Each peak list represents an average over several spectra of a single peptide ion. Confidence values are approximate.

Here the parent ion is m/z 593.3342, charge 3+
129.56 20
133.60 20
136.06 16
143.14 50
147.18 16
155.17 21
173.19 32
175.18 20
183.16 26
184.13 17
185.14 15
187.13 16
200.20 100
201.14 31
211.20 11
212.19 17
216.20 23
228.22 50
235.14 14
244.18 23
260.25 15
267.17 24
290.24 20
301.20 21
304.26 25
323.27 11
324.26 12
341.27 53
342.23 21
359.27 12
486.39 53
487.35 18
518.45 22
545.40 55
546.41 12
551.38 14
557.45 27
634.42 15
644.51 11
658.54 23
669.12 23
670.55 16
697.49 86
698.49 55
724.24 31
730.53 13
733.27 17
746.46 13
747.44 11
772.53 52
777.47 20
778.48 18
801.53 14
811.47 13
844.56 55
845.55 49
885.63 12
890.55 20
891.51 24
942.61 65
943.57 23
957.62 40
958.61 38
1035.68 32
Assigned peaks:
147.18 → y1 +K
260.25 → y2 +L
557.45 → y5 +PSI
670.55 → y6 +L
801.53 → y7 +M
1035.68 → y9 +PH
518.45 → y9^2
669.12 → y12^2 +TEA
733.27 → y13^2 +Q
183.16 → b2-18
173.19 → a2
Putative peptide: LSIQTEAPHMLPSILK [0.99]
PTMs: none | Chemical formula: C80H136N20O23S | Calculated monoisotopic mass: 1776.9808 Da | Bonds covered: 8 of 15

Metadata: Origin (species): Zea mays. MS/MS fragmentation: HCD. Fragments were measured at unit resolution, so match them within 0.5 m/z.